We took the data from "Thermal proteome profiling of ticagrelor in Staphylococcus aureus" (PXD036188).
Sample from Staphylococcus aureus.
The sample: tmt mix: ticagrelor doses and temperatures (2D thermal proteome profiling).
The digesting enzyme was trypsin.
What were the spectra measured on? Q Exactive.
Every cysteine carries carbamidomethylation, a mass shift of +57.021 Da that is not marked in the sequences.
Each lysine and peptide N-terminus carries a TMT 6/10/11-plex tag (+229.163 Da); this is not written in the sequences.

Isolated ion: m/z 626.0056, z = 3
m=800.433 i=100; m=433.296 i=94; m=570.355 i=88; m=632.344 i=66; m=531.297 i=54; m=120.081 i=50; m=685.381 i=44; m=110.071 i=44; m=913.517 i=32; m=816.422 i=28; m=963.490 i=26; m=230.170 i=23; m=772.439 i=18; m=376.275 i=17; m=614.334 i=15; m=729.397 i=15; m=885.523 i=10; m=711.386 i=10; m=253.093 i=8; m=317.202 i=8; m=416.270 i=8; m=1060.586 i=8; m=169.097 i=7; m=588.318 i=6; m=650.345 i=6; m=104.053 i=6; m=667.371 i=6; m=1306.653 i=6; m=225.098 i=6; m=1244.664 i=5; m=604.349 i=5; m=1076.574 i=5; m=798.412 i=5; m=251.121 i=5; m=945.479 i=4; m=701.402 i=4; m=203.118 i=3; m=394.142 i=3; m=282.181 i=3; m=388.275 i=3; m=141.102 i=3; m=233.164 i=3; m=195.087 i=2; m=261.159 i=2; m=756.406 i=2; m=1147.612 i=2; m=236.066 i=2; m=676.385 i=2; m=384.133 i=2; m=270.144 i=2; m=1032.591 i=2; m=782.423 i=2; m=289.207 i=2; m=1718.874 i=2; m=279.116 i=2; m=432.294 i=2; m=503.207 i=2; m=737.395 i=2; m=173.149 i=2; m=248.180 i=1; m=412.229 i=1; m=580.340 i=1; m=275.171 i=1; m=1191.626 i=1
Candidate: SVDTPAIFMDHGK
How sure: 99%
Molecular formula: C78[13C]8H136N18[15N]2O24S
Theoretical neutral mass: 1874.9966 Da
Error: -0.9 ppm
Explained intensity: 96%
Precursor neutral mass: 1874.995 Da
Peaks accounted for:
- 104.053: imm(M)
- 110.071: imm(H)
- 120.081: imm(F)
- 141.102: internal PA-CO
- 169.097: internal PA
- 195.087: internal HG
- 225.098: internal DH-CO
- 230.170: cleaved tag
- 233.164: internal IF-CO
- 251.121: internal FM-CO
- 253.093: internal DH
- 261.159: internal IF
- 270.144: internal TPA
- 279.116: internal FM
- 282.181: internal PAI
- 289.207: a1
- 317.202: b1
- 376.275: y1
- 384.133: internal MDH
- 388.275: a2
- 394.142: internal FMD
- 416.270: b2
- 433.296: y2
- 531.297: b3
- 570.355: y3
- 604.349: a4
- 614.334: b4-H2O
- 632.344: b4
- 667.371: y4-H2O
- 685.381: y4
- 701.402: a5
- 711.386: b5-H2O
- 729.397: b5
- 772.439: a6
- 782.423: b6-H2O
- 798.412: y5-H2O
- 800.433: b6
- 816.422: y5
- 885.523: a7
- 913.517: b7
- 945.479: y6-H2O
- 963.490: y6
- 1032.591: a8
- 1060.586: b8
- 1076.574: y7
- 1147.612: y8
- 1191.626: b9
- 1244.664: y9
- 1306.653: b10